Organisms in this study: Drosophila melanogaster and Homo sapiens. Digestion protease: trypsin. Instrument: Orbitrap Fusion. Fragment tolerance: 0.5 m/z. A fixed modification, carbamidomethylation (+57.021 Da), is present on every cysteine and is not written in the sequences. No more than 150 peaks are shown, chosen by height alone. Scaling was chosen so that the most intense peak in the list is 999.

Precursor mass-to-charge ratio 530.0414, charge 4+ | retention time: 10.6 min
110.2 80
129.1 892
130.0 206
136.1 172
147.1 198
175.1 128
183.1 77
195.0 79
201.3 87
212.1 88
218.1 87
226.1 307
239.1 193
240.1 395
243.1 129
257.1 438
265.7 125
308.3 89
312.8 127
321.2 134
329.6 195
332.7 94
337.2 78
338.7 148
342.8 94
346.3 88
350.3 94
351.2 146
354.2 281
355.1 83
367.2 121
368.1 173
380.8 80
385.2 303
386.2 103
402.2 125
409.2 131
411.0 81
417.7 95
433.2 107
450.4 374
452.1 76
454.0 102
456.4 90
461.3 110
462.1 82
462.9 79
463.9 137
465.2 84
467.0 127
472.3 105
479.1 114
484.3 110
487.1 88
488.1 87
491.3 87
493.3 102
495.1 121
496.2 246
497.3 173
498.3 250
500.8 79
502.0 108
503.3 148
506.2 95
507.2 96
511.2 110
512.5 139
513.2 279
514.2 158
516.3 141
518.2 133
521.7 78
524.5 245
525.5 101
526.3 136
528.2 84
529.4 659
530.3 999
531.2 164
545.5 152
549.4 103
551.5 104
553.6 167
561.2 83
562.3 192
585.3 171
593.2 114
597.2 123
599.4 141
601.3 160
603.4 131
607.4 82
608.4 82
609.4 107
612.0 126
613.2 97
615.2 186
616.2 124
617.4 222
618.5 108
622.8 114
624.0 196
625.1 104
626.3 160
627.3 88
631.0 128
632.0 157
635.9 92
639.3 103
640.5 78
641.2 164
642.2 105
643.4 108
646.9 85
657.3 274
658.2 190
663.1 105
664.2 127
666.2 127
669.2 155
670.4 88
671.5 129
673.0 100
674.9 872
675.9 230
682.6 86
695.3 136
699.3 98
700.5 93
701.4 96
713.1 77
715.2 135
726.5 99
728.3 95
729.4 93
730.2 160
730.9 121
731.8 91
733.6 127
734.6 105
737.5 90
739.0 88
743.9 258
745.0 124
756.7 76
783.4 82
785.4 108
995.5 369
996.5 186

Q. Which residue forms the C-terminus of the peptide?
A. The residue is lysine (K).

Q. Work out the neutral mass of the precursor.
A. 2116.136 Da. Working: subtract the proton mass 1.00728 from the m/z, then multiply by 4.

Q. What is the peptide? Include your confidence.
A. KQQQQQPQQPIQKPDVAK
Conf.: 95%
Runners-up: none found

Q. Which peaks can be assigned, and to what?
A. 129.1 = y1-H2O or b2++, 147.1 = y1, 218.1 = y2, 239.1 = b2-H2O, 240.1 = b2-NH3, 257.1 = b2, 367.2 = b3-H2O, 385.2 = b3, 386.2 = b3 isotope, 450.4 = y12+++, 496.2 = b4-NH3, 513.2 = b4, 626.3 = y11++, 657.3 = y6, 674.9 = y12++, 739.0 = y13++, 785.4 = y7, 995.5 = y9 or y17++

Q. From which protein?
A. RAB6-interacting golgin (Gorab, Q8IQQ4, Drosophila melanogaster), residues 60 to 77.

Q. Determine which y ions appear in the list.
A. y1, y2, y6, y7, y11, y12 and y13.